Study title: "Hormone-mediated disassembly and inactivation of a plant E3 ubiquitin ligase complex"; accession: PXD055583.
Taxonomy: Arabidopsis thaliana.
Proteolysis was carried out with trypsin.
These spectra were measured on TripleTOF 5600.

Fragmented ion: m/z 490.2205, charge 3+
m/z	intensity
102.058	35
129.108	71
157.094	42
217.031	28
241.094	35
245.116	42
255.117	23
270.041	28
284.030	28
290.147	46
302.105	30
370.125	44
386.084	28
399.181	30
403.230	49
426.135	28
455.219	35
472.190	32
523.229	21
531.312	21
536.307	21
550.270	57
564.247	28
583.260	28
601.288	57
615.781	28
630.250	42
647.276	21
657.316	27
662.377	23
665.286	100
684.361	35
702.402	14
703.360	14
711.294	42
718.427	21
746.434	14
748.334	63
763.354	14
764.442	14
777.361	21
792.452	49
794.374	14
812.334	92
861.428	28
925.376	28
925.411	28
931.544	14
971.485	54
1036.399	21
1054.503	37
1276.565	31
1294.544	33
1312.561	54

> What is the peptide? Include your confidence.
GVEEEIM[Oxidation]DM[Oxidation]IDR
Estimated probability: 0.99

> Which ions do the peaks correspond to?
665.286 y(5) | 812.334 y(6) | 748.334 y(6)-CH4SO | 550.270 y(4) | 1312.561 y(10) | 403.230 y(3) | 290.147 y(2) | 157.094 b(2) | 1294.544 y(10)-H2O | 925.411 y(7) | 657.316 b(6) | 647.276 y(5)-H2O

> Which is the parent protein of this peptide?
Tubulin gamma-2 chain (TUBG2, P38558), residues 113 to 124; number of other genes with the same peptide: 2.